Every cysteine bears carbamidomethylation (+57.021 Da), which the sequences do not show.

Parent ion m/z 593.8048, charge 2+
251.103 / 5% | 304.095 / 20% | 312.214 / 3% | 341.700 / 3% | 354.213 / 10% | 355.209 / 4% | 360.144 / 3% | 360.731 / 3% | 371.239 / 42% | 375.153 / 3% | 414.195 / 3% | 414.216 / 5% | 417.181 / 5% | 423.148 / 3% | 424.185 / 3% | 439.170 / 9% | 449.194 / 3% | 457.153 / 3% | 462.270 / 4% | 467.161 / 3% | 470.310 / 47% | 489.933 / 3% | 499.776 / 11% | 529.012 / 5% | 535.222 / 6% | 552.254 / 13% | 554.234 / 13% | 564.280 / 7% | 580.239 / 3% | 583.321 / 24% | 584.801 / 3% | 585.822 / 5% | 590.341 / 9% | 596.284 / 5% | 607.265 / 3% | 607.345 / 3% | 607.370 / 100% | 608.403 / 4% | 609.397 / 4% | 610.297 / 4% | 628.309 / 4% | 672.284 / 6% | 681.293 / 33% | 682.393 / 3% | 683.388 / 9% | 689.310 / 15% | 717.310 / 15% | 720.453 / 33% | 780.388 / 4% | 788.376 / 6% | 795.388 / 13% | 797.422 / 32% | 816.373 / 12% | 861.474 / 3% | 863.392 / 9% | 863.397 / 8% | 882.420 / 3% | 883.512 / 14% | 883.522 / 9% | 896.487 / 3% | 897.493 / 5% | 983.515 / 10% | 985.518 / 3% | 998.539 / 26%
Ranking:
1. [Acetyl]-MSNDRAVVPR (low)
Peak annotations:
- 371.239: y3 +VPR
- 470.310: y4 +V
- 717.310: b6
- 816.373: b7 +V
- 354.213: y3-17
- 788.376: a7
- 584.801: prec-18^2

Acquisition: Sample: Caulobacter vibrioides NA1000. Sample details: strain: NA1000; material: whole cells. Enzymatic digestion was performed using trypsin. Instrument | timsTOF Pro.